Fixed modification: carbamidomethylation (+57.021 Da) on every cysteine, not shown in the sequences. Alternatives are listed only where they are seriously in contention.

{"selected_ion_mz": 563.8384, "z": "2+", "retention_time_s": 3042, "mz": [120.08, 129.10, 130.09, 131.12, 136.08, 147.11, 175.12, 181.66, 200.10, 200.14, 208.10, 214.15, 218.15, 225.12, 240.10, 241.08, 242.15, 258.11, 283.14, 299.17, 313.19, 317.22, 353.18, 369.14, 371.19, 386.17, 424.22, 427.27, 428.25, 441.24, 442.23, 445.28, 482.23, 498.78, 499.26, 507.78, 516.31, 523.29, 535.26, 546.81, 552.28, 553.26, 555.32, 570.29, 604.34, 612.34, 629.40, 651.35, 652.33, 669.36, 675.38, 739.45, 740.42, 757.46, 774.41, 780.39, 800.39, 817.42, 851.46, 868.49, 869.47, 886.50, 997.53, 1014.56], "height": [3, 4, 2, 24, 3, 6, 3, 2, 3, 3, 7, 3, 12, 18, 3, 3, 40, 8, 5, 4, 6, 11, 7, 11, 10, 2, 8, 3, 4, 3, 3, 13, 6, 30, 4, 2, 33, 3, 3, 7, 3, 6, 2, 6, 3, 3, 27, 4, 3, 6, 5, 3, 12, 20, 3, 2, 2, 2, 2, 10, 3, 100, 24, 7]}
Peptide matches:
1. LGAAQERLLR [98%]
Matched intensity: 21%; Neutral mass: 1125.662 Da; Order not shown by the fragments: L1-A3, R7-L9
Fragment assignments: y1 (175.12), int(GAA) (200.10), a3 (214.15), b3 (242.15), b4 (313.19), b5-17 (424.22), b5 (441.24), y9-17^2+ (498.78), b6-18 (552.28), b6-17 (553.26), p-17^2+ (555.32), b6 (570.29), y7-17 (868.49)
Probable co-eluting peptide: LQEQLAQVAK, charge 2, m/z 564.32; its peaks: y1 (147.11), y2 (218.15), y3 (317.22), b3 (371.19), y4 (445.28), y5 (516.31), y6 (629.40), y7 (757.46), y8 (886.50), y9 (1014.56)

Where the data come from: Source species: Mycobacterium tuberculosis H37Rv. The peptides come from proteins digested with trypsin. The spectra were recorded on Orbitrap Eclipse.